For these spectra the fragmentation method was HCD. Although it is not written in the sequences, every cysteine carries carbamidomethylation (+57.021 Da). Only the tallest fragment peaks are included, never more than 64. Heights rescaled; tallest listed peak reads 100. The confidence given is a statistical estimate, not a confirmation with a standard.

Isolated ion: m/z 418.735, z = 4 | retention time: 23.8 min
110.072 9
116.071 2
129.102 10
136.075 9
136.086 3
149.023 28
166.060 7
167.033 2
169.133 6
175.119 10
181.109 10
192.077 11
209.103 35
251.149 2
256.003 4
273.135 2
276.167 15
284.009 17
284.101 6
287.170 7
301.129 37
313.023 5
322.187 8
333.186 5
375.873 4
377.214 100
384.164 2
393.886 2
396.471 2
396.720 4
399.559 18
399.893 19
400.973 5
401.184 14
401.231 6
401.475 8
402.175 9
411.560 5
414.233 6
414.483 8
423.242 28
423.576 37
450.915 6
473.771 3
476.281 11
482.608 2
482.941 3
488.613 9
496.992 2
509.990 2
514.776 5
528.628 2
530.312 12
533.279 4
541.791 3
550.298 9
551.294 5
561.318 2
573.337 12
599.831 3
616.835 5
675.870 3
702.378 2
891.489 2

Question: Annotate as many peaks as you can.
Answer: 377.214 y3; 209.103 b2; 423.242 b4; 399.893 b10(3+) iso1; 399.559 b10(3+); 276.167 y2; 573.337 y5; 476.281 y4; 181.109 a2; 175.119 y1; 488.613 y12(3+); 110.072 imm(H); 136.075 imm(Y); 550.298 b9(2+); 322.187 b3; 414.483 prec-NH3(4+); 287.170 y5(2+); 414.233 prec-H2O(4+); 450.915 y11(3+); 400.973 y13(4+); 551.294 b5; 616.835 y10-NH3(2+); 533.279 b5-H2O; 541.791 b9-NH3(2+); 675.870 y11(2+); 702.378 y6; 251.149 int(HL); 561.318 y9(2+)

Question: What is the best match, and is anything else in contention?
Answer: {"AHLTQYKKEPVTTR": "99%"}